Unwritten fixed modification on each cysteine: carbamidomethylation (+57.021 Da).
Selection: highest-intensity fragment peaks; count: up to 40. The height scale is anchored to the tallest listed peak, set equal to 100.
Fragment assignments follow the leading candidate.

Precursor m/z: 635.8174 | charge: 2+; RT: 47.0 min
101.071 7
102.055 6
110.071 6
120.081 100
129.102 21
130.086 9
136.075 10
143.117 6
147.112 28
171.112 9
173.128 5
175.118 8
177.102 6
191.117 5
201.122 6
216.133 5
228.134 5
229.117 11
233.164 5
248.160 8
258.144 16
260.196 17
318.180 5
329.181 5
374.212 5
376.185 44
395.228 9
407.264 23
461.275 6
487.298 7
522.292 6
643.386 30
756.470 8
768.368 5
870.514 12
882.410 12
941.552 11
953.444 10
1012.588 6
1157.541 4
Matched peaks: 120.081 [Imm-F], 129.102 [y1-H2O], 130.086 [y1-NH3], 143.117 [a2], 147.112 [y1], 171.112 [b2], 248.160 [y2], 318.180 [b3], 395.228 [y3], 768.368 [y6], 882.410 [y7], 953.444 [y8], 1157.541 [y10]
Call: LGFANCNVFTK, 99%
Modifications: only the fixed ones
Elemental formula: C57H87N15O16S
Calculated mass: 1269.6176 Da
Precursor mass error: +2.1 ppm
From protein: Uncharacterized protein (PTTT1_LOCUS32615, A0A8J9SQL0)
Position in protein: 43-53
Organism: Phaeodactylum tricornutum
Stretches of unproven order: C6-V8

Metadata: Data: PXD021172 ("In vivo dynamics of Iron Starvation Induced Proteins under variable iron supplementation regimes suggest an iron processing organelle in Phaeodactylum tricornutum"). Organism of origin: Phaeodactylum tricornutum. Enzyme: trypsin. Measured on Q Exactive Plus.